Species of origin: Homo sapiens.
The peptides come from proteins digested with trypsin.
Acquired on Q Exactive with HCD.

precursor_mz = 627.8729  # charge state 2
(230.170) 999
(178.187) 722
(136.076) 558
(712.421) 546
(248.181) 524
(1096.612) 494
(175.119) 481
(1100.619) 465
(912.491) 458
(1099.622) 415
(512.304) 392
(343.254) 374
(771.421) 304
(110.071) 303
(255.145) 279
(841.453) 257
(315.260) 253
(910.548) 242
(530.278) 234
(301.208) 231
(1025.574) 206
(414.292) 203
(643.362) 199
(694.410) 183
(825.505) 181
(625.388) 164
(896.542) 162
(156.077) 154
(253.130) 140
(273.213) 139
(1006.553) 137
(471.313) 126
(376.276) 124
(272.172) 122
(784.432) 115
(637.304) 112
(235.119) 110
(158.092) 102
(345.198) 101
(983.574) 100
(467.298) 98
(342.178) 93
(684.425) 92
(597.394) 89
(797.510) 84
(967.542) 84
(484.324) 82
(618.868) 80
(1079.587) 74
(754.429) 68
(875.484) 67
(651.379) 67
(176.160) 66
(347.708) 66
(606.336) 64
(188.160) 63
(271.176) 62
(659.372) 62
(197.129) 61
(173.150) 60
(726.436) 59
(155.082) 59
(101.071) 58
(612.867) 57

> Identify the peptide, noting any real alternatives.
(tmt)-DGQLQPVLR
Estimated confidence: 90%

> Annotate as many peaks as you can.
Imm-Q at 101.07; y1-NH3 at 158.09; y1 at 175.12; tag ion at 230.17; y2-NH3 at 271.18; b1 at 345.20; y4-NH3 at 467.30; y4 at 484.32; b3 at 530.28; precursor-H2O++ at 618.87; b4 at 643.36; b5 at 771.42; y8 at 910.55; b7 at 967.54
Likely also present: (tmt)-LAGPSGLASPR (2+), giving y2 at 272.17; b2 at 414.29; b3 at 471.31; b6 at 712.42; y8 at 784.43; b7 at 825.51; y9 at 841.45; b8 at 896.54; y10 at 912.49; b9 at 983.57